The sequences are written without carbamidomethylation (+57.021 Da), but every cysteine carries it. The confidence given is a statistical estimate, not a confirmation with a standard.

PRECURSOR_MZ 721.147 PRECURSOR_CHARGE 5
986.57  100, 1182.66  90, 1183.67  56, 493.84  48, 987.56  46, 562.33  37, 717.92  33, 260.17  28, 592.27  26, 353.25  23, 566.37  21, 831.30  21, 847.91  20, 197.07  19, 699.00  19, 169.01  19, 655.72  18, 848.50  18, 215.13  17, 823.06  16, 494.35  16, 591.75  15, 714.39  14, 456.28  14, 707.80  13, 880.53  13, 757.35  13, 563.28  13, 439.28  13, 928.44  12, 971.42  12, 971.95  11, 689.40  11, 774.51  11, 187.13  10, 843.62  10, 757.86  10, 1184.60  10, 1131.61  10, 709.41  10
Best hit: LTVDKSRWQEGNVFSCSVMHEALHNHYTQK 90%
PTMs: only the fixed ones; Theoretical neutral mass: 3600.6991 Da; Matched intensity: 42%; Protein match: Immunoglobulin heavy constant gamma 4 (IGHG4, P01861); Protein positions: 290-319; Organism: Homo sapiens; Precursor neutral mass: 3600.699 Da; Residues the ladder does not order: L1-T2, V3-W8, Q9-N12, S15-C16, S17-M19, H20-K30
Interpreted peaks:
986.57: b(8)
493.84: b(8)^2+
987.56: b(8) isotope
717.92: p-18^5+
831.30: b(21)^3+ or b(14)^2+
847.91: y(14)^2+
197.07: b(2)-18
699.00: b(18)^3+ or b(12)-18^2+
215.13: b(2)
707.80: b(12)^2+
757.35: b(13)^2+
971.42: y(16)^2+
689.40: y(11)^2+
187.13: a(2)

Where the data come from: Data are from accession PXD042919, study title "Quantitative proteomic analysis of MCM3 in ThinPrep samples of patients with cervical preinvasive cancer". The specimen is from Homo sapiens. Experimental condition: material: cervical cytology cells (ThinPrep liquid-based sample); method: Orbitrap Fusion, DDA. Cleavage enzyme: trypsin. Expect fragment mass errors of up to 0.5 m/z.